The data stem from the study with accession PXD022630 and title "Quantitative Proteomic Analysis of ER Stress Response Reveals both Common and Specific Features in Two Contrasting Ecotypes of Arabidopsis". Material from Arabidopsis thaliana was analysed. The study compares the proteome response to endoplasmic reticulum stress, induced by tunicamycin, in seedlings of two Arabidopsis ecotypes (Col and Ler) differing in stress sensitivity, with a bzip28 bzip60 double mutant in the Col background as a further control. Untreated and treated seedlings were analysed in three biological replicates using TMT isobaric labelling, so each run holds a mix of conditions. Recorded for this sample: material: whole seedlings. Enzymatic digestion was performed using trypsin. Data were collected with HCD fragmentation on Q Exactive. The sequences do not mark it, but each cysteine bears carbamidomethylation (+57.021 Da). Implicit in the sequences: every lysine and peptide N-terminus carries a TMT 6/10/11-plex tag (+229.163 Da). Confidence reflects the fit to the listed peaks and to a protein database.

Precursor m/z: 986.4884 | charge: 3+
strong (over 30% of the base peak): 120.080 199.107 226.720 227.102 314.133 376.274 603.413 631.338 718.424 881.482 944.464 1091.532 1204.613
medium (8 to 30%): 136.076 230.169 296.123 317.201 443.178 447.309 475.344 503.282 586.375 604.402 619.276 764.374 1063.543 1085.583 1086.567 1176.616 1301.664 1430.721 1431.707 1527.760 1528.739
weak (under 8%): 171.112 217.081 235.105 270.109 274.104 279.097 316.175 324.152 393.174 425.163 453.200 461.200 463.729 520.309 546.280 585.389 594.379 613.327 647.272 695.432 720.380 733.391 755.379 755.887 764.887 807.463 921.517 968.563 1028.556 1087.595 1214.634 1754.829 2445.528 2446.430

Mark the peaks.
376.274	y1 +K
475.344	y2 +V
718.424	y4 +DQ
881.482	y5 +Y
1028.556	y6 +F
1085.583	y7 +G
1214.634	y8 +E
764.374	y11++ +PES
317.201	b1 +S
503.282	b2 +W
631.338	b3 +Q
944.464	b6 +PTD
1091.532	b7 +F
1204.613	b8 +L
1301.664	b9 +P
1430.721	b10 +E
1527.760	b11 +P
585.389	y3-H2O
586.375	y3-NH3
755.379	y11-H2O++
613.327	b3-H2O
1063.543	a7
1176.616	a8
171.112	int(PT-CO)
199.107	int(PT)
217.081	int(TD)
227.102	int(PE)
274.104	int(SEG)
279.097	int(YD)
296.123	int(PTD-H2O)
314.133	int(PTD)
324.152	int(PEP)
443.178	int(EPES)
453.200	int(PEPE)
461.200	int(PTDF)
647.272	int(PESEGF)
120.080	immonium F
136.076	immonium Y
230.169	cleaved tag
755.887	y11-H2O++ isotope
764.887	y11++ isotope
1431.707	b10 isotope
1528.739	b11 isotope

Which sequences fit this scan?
{"SWQPTDFLPEPESEGFYDQVK": 0.99}

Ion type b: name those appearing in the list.
b1, b2, b3, b6, b7, b8, b9, b10 and b11.